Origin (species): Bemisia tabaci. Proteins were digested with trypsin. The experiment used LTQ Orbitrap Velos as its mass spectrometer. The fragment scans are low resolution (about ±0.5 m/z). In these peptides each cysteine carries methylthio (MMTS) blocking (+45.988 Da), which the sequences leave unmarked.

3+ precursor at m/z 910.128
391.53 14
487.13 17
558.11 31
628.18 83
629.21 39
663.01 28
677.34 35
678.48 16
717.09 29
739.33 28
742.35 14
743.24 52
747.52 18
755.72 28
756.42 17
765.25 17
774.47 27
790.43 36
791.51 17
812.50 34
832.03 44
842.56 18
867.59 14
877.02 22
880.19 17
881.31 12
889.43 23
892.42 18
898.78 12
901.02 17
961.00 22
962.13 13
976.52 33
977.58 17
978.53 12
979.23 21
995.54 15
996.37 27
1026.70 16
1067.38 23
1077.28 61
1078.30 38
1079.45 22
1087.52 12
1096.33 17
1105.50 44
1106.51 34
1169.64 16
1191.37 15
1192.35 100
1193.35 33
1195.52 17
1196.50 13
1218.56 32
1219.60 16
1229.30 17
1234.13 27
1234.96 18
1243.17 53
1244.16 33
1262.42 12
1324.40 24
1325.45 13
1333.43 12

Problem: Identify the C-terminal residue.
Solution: Lysine (K).

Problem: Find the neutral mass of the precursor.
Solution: The expression (m/z − 1.00728) × 3 evaluates to 2727.362 Da.

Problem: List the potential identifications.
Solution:
- RNPQQDQEAQEWIESVLGTKFPK [99%]

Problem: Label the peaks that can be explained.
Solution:
- 677.34: y6
- 790.43: y7
- 889.43: y8
- 976.52: y9
- 1218.56: y11
- 995.54: y17 2+
- 739.33: b6
- 996.37: b8
- 1067.38: b9
- 1195.52: b10
- 1324.40: b11
- 663.01: b11 2+
- 755.72: b12 2+
- 812.50: b13 2+
- 877.02: b14 2+
- 1026.70: b17 2+
- 1169.64: b20 2+
- 1243.17: b21 2+
- 1087.52: y10-H2O
- 961.00: b16-H2O 2+
- 1234.13: b21-H2O 2+
- 1105.50: y10 or b19 2+
- 678.48: y6 iso1
- 791.51: y7 iso1
- 977.58: y9 iso1
- 1196.50: b10 iso1
- 1219.60: y11 iso1
- 1325.45: b11 iso1

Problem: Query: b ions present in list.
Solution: b6, b8, b9, b10, b11, b12, b13, b14, b17, b20 and b21.

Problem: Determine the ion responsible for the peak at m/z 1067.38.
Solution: m/z 1067.38 is labelled b9, which refers to the first 9 residues (RNPQQDQEA), charge 1+.